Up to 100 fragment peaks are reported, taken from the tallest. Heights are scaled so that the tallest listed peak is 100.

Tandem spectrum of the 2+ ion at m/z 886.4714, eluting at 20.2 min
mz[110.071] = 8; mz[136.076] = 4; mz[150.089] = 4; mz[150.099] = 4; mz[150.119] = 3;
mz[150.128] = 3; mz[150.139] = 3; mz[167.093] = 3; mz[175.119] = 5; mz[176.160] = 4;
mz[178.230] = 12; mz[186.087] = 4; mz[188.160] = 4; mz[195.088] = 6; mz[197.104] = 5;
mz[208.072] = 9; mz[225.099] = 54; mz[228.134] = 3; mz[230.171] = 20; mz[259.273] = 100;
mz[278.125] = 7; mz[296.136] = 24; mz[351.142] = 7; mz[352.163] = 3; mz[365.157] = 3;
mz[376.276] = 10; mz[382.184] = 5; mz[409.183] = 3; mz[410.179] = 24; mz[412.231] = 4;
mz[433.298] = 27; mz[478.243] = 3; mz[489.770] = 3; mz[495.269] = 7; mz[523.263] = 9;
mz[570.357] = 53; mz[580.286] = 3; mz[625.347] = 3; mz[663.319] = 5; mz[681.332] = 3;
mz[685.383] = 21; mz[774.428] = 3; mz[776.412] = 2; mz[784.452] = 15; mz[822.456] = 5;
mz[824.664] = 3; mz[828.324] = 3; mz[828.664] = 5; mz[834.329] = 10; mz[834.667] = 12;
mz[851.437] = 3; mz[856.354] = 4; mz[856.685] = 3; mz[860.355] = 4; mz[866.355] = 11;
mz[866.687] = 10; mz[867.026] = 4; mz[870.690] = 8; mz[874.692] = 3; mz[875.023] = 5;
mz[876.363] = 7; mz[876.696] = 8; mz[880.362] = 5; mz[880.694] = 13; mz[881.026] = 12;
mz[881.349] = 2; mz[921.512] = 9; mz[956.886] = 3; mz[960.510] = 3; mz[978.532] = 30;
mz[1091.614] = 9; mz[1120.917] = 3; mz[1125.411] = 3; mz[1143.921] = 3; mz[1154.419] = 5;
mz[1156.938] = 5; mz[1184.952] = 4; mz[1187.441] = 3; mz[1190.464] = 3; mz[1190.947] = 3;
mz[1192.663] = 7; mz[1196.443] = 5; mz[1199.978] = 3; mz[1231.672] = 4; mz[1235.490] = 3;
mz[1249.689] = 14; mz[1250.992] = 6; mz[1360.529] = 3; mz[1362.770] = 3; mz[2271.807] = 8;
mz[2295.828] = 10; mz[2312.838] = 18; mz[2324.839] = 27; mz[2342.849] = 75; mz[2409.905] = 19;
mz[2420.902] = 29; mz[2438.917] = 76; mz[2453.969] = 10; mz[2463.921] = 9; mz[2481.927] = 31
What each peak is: {"110.071": "imm H", "197.104": "a2", "225.099": "b2", "230.171": "whole tag", "278.125": "b3-H2O", "296.136": "b3", "352.163": "internal HVD", "376.276": "y1", "382.184": "a4", "409.183": "internal GHVD", "410.179": "b4", "433.298": "y2", "489.770": "y7 2+", "495.269": "a5", "523.263": "b5", "570.357": "y3", "580.286": "b6", "625.347": "y10 2+", "663.319": "b7-H2O", "681.332": "b7", "685.383": "y4", "774.428": "y13 2+", "776.412": "b8-H2O", "784.452": "y5", "851.437": "b9", "921.512": "y6", "978.532": "y7", "1091.614": "y8", "1192.663": "y9", "1231.672": "y10-H2O", "1249.689": "y10", "1362.770": "y11"}
Putative peptide: SHANIGTIGHVDHGK(+229.16), 99%
Mods: a TMT 6/10/11-plex tag on K15 | Formula: C73[13C]4H123N24[15N]O23 | Calculated mass: 1770.9328 Da | Precursor error: -2.6 ppm | Explained intensity: 37% | Protein: Elongation factor Tu (tuf, P33166) | Protein's organism: Bacillus subtilis

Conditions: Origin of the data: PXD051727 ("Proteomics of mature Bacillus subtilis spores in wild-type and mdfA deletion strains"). The sample is from Bacillus subtilis PY79. Experimental condition: strain: PY79; material: mature spores; extract: high pH reversed-phase peptide fraction; fraction: 2. Peptides were produced with trypsin as the protease. Acquired on Orbitrap Fusion.